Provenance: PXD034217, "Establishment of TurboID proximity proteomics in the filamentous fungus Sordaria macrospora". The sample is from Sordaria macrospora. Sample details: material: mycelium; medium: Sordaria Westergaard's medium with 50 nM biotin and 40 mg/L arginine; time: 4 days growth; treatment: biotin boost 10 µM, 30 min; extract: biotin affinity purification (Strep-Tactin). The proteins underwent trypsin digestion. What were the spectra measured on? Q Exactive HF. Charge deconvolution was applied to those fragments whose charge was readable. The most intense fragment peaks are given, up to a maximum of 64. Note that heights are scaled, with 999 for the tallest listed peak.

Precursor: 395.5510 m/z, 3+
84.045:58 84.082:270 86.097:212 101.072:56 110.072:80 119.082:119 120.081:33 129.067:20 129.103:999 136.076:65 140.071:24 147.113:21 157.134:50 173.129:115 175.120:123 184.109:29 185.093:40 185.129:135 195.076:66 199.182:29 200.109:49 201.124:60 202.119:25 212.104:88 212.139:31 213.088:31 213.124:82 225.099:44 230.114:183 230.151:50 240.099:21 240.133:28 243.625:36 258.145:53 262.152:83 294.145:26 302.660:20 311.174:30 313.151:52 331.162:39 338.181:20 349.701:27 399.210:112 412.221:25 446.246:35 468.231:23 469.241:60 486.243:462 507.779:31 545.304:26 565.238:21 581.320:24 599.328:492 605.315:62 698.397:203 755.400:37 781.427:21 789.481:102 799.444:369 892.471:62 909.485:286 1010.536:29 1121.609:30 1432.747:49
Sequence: (cam)-VTQTVLSHSR - 70%
Precursor neutral mass: 1183.631 Da
What each peak is: Q-NH3 immonium at 84.05; L/I immonium at 86.10; Q immonium at 101.07; H immonium at 110.07; a1 at 129.10; internal TV-CO at 173.13; y1 at 175.12; y3^2 at 200.11; internal TV at 201.12; internal TQ-CO at 202.12; internal TQ-H2O at 212.10; internal SH at 225.10; internal TQ at 230.11; a2 at 230.15; b2-H2O at 240.13; y4^2 at 243.63; b2 at 258.15; y2 at 262.15; internal TQT-H2O at 313.15; internal TQT at 331.16; internal LSH at 338.18; y6^2 at 349.70; y3 at 399.21; y4-H2O at 468.23; b4-H2O at 469.24; y4 at 486.24; y5-H2O at 581.32; y5 at 599.33; y6 at 698.40; y7-H2O at 781.43; y7 at 799.44; y8-H2O at 909.49; b9 at 1010.54